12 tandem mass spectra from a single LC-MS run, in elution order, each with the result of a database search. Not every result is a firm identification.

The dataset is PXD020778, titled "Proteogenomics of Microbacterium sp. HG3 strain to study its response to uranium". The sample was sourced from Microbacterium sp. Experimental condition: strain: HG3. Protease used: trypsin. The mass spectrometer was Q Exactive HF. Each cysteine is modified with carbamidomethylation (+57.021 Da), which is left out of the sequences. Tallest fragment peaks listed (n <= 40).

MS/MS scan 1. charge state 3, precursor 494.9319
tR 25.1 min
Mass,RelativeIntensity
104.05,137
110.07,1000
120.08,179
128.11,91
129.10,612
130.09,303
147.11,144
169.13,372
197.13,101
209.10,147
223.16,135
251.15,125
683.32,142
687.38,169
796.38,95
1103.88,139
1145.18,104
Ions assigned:
* 147.11 = y1
* 687.38 = y6
* 209.10 = b2
* 683.32 = b6
* 129.10 = y1-H2O
* 130.09 = y1-NH3
* 104.05 = Imm-M
* 110.07 = Imm-H
First choice: HAMTLELTADRPK
Confidence: 0.90
Runners-up: n/a
Matched intensity: 66%

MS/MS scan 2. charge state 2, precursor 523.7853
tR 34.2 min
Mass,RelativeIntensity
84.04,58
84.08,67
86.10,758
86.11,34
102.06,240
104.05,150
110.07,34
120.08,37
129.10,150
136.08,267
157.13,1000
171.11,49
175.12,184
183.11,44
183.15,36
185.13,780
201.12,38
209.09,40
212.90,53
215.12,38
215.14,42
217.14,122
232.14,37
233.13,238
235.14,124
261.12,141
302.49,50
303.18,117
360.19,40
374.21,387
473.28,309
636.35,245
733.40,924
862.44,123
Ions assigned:
* 175.12 = y1
* 232.14 = y2
* 303.18 = y3
* 374.21 = y4
* 473.28 = y5
* 636.35 = y6
* 733.40 = y7
* 862.44 = y8
* 185.13 = b2
* 215.12 = y2-NH3
* 157.13 = a2
* 171.11 = internal VA
* 233.13 = internal PY-CO
* 261.12 = internal PY
* 360.19 = internal PYV
* 84.04 = Imm-E-H2O
* 86.10 = Imm-L/I
* 102.06 = Imm-E
* 136.08 = Imm-Y
First choice: ALEPYVAAGR
Confidence: 0.99
Runners-up: n/a
Matched intensity: 85%

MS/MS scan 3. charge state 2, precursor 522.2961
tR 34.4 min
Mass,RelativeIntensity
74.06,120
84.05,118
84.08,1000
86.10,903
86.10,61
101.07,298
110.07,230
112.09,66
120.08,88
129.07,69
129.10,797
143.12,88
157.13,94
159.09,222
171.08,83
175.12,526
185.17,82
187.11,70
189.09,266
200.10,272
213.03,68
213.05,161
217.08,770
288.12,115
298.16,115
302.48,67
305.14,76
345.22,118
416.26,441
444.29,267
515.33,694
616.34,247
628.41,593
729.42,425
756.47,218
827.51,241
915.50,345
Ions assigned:
* 175.12 = y1
* 345.22 = y3
* 416.26 = y4
* 515.33 = y5
* 628.41 = y6
* 756.47 = y7
* 827.51 = y8
* 217.08 = b2
* 288.12 = b3
* 74.06 = a1
* 189.09 = a2
* 200.10 = internal AQ
* 84.05 = Imm-Q-NH3
* 86.10 = Imm-L/I
* 101.07 = Imm-Q
* 112.09 = Imm-R-NH3
First choice: TDAQLVAAVR
Confidence: 0.99
Runners-up: n/a
Matched intensity: 55%

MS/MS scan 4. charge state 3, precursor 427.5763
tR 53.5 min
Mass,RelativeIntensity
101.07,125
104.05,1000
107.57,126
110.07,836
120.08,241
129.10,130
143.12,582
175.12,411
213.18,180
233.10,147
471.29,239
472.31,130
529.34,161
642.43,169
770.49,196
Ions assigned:
* 175.12 = y1
* 529.34 = y4
* 642.43 = y5
* 770.49 = y6
* 233.10 = a2
* 101.07 = Imm-Q
* 104.05 = Imm-M
* 110.07 = Imm-H
First choice: MELHQLQILR
Confidence: 0.90
Runners-up: n/a
Matched intensity: 65%

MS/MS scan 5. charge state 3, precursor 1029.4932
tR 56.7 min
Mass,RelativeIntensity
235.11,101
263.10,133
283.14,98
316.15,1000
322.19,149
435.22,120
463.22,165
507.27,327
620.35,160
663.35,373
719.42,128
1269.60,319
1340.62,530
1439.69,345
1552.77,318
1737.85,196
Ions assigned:
* 663.35 = y6
* 1552.77 = y14
* 316.15 = b3
* 463.22 = b4
* 435.22 = a4
* 235.11 = internal DF-CO
* 263.10 = internal DF
First choice: SIDFYTDQQSVHITLAEHSHNPTFGKN
Confidence: 0.60
Runners-up: n/a

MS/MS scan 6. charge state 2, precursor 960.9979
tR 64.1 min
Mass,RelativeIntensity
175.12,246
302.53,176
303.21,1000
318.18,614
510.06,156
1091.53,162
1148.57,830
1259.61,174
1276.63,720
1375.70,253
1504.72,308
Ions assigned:
* 175.12 = y1
* 303.21 = y2
* 1091.53 = y10
* 1148.57 = y11
* 1276.63 = y12
* 1375.70 = y13
* 1504.72 = y14
* 318.18 = b3
* 1259.61 = b13
First choice: GLFVEVQGTAEGAPFDKR
Confidence: 0.99
Runners-up: n/a
Matched intensity: 93%

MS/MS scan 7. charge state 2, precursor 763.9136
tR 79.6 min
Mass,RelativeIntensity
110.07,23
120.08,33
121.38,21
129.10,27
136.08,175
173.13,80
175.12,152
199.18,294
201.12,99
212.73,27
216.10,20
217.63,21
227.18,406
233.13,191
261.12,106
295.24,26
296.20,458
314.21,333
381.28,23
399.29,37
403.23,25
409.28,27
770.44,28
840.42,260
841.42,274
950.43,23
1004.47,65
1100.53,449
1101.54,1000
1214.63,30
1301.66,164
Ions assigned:
* 175.12 = y1
* 403.23 = y3
* 840.42 = y8
* 1100.53 = y10
* 227.18 = b2
* 314.21 = b3
* 296.20 = b3-H2O
* 409.28 = b4-H2O
* 199.18 = a2
* 173.13 = internal LS-CO
* 201.12 = internal LS
* 233.13 = internal PY-CO
* 261.12 = internal PY
* 136.08 = Imm-Y
* 841.42 = y8 isotope
First choice: LLSLPYPGGPEIDR
Confidence: 0.90
Runners-up: n/a
Matched intensity: 68%
Protein: tRNA N6-adenosine threonylcarbamoyltransferase (tsaD, A0A4Y4B9K2)

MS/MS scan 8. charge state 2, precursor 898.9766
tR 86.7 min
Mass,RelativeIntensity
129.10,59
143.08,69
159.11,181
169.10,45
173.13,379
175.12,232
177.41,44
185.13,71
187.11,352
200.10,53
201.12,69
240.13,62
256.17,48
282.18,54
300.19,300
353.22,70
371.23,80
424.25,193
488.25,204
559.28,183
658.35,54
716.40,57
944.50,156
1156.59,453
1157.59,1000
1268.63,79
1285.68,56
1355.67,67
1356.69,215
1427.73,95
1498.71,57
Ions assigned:
* 175.12 = y1
* 716.40 = y6
* 944.50 = y8
* 1156.59 = y10
* 1355.67 = y12
* 187.11 = b2
* 300.19 = b3
* 371.23 = b4
* 169.10 = b2-H2O
* 282.18 = b3-H2O
* 353.22 = b4-H2O
* 424.25 = b5-H2O
* 159.11 = a2
* 143.08 = internal AA
* 185.13 = internal LA
* 200.10 = internal AQ
* 256.17 = internal LAA
First choice: SVLAAAQPDLDLDELAR
Confidence: 0.99
Runners-up: n/a
Matched intensity: 49%

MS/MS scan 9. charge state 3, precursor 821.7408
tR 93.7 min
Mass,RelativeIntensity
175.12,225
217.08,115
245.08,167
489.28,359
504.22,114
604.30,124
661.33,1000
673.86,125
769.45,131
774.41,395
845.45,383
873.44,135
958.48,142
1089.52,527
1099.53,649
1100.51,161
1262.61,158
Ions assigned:
* 175.12 = y1
* 489.28 = y4
* 604.30 = y5
* 661.33 = y6
* 774.41 = y7
* 845.45 = y8
* 958.48 = b10
* 1089.52 = b11
* 217.08 = internal DT
* 245.08 = internal DE
First choice: ASGVKLDADTMTAIDEALGDTVNR
Confidence: 0.90
Runners-up: n/a
Matched intensity: 70%
Protein: Aldo/keto reductase family protein (NMQ05_16150, A0ACD4B5G6)

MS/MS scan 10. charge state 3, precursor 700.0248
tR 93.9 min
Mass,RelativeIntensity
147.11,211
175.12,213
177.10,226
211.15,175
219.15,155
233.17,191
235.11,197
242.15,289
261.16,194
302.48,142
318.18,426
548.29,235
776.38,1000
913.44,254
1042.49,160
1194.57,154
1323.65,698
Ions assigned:
* 175.12 = y1
* 776.38 = y6
* 913.44 = y7
* 1042.49 = y8
* 1323.65 = y11
* 242.15 = b3
* 211.15 = internal PL
* 235.11 = internal SF
* 318.18 = internal FVA
* 548.29 = internal PLAEH
First choice: AGIESFVAPLAEHPGWFNR
Confidence: 0.90
Runners-up: n/a
Matched intensity: 74%

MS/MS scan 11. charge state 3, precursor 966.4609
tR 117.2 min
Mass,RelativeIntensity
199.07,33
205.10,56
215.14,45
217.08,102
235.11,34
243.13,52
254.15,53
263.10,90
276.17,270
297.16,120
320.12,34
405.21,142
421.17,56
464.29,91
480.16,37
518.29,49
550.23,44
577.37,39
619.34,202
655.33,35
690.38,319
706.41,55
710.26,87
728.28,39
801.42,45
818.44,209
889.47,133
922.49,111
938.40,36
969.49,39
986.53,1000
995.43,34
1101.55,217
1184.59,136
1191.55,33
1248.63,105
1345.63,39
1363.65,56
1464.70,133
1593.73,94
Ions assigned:
* 276.17 = y2
* 405.21 = y3
* 518.29 = y4
* 619.34 = y5
* 690.38 = y6
* 818.44 = y7
* 889.47 = y8
* 986.53 = y9
* 1101.55 = y10
* 1248.63 = y11
* 1363.65 = y12
* 1464.70 = y13
* 1593.73 = y14
* 205.10 = b2
* 320.12 = b3
* 421.17 = b4
* 728.28 = b6
* 938.40 = b8
* 995.43 = b9
* 1191.55 = b11
* 801.42 = y7-NH3
* 969.49 = y9-NH3
* 1345.63 = y12-H2O
* 550.23 = b5-H2O
* 710.26 = b6-H2O
* 215.14 = internal TI
* 217.08 = internal DT
* 235.11 = internal FD-CO
* 243.13 = internal IE
* 254.15 = internal GPV
* 263.10 = internal FD
* 297.16 = internal PAQ
* 464.29 = internal PLGPV
* 577.37 = internal PLGPVI
* 655.33 = internal PVIETD
First choice: GFDTFCPLGPVIETDFDPAQATIETR
Confidence: 0.99
Runners-up: n/a
Matched intensity: 92%

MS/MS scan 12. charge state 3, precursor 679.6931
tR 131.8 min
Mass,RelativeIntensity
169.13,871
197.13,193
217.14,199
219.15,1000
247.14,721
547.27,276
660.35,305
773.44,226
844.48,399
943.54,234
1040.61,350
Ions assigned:
* 547.27 = y5
* 660.35 = y6
* 773.44 = y7
* 844.48 = y8
* 943.54 = y9
* 1040.61 = y10
* 247.14 = b2
* 219.15 = a2
* 169.13 = internal PV-CO
* 197.13 = internal PV
First choice: FVMIDYDLPVALLDDAVK
Confidence: 0.90
Runners-up: n/a
Matched intensity: 96%
Protein: ATP phosphoribosyltransferase (hisG, A0AAJ5VED9)